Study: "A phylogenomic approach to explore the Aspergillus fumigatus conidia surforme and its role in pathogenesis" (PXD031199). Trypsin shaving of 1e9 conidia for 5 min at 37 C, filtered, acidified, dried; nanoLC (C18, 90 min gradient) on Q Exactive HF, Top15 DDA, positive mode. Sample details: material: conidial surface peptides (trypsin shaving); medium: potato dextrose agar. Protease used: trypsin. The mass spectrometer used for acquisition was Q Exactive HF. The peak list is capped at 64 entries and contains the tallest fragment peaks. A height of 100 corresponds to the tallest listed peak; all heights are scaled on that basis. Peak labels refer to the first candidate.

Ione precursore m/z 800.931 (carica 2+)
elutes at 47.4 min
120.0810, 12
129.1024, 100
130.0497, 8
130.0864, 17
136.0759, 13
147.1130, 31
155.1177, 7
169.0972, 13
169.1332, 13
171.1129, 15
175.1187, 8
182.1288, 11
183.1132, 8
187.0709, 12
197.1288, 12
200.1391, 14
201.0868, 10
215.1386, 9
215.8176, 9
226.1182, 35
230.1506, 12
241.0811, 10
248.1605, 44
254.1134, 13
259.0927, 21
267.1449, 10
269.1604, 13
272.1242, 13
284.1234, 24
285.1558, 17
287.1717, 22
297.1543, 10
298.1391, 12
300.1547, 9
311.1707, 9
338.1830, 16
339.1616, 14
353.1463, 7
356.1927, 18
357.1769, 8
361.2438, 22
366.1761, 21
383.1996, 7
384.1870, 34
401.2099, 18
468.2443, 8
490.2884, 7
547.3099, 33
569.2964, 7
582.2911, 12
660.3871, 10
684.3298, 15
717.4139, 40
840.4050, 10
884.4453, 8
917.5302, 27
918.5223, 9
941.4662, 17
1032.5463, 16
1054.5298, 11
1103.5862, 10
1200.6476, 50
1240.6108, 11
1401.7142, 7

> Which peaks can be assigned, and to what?
y1 at 147.11, y2 at 248.16, y3 at 361.24, y4 at 490.29, y5 at 547.31, y6 at 660.39, y7 at 717.41, y9 at 917.53, y10 at 1032.55, y11 at 1103.59, y12 at 1200.65, y14 at 1401.71, b2 at 200.14, b3 at 287.17, b4 at 401.21, b6 at 569.30, b7 at 684.33, b9 at 884.45, b10 at 941.47, b13 at 1240.61, y1-H2O at 129.10, y1-NH3 at 130.09, y2-H2O at 230.15, b2-H2O at 182.13, b2-NH3 at 183.11, b3-H2O at 269.16, b4-H2O at 383.20, b4-NH3 at 384.19, PA internal at 169.10, LG internal at 171.11, AD internal at 187.07, LT-H2O internal at 197.13, LT internal at 215.14, PAD internal at 284.12, LGE internal at 300.15, GLGE internal at 357.18

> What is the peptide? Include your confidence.
KASNPADSLGLGELTK
Match confidence: 99%